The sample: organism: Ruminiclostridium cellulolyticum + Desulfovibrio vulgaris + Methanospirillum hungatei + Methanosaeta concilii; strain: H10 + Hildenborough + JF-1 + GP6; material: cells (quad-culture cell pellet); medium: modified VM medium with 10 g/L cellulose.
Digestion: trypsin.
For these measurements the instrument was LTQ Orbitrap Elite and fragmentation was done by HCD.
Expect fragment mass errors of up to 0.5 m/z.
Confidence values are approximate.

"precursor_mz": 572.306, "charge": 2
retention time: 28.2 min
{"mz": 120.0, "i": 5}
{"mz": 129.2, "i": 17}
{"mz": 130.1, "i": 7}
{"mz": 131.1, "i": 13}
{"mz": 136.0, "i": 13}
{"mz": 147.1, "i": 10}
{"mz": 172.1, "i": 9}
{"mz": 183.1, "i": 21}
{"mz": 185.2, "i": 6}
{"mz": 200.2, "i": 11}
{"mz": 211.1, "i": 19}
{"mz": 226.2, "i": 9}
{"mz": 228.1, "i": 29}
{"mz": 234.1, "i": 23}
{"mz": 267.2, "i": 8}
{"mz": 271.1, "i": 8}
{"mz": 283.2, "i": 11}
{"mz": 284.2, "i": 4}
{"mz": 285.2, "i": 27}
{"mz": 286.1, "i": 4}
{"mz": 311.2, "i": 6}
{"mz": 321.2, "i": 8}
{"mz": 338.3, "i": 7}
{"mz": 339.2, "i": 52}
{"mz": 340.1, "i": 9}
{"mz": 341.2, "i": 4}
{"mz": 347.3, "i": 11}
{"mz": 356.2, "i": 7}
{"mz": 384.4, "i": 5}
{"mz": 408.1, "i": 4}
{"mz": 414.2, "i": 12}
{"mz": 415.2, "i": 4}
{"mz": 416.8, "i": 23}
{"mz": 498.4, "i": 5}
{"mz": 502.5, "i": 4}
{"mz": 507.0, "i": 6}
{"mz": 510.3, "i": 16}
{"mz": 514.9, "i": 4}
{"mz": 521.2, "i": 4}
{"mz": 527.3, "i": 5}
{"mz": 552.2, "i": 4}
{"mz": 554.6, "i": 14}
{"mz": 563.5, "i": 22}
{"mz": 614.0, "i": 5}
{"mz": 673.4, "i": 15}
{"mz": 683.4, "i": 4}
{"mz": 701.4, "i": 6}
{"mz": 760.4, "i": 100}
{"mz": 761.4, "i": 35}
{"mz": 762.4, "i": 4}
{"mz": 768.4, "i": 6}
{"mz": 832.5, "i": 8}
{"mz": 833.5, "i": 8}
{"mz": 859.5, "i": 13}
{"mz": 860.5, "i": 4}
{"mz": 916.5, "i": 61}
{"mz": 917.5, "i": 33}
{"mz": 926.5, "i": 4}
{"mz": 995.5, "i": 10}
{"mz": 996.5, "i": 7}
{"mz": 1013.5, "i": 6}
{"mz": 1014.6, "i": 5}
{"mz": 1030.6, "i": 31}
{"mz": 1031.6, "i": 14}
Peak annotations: y1-H2O+ (129.2); imm(Y) (136.0); y1+ (147.1); a2+ (200.2); b2-NH3+ (211.1); b2+ (228.1); y2+ (234.1); b3-H2O+ (267.2); b3+ (285.2); y3+ (347.3); a4+ (356.2); b4+ (384.4); y4+ (510.3); precursor-H2O++ (563.5); y5+ (673.4); y6+ (760.4); y6+ iso1 (761.4); y7+ (859.5); y7+ iso1 (860.5); y8+ (916.5); y8+ iso1 (917.5); y9-NH3+ (1013.5); y9-NH3+ iso1 (1014.6); y9+ (1030.6); y9+ iso1 (1031.6)
Putative IDs: {"LNGVSYYISK": "secure, 99%"}
Chemical formula: C53H82N12O16; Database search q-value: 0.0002; Protein match: S-layer domain protein (Ccel_0289, B8I596); Position in protein: 154-163; Species: Ruminiclostridium cellulolyticum; Measured neutral mass: 1142.597 Da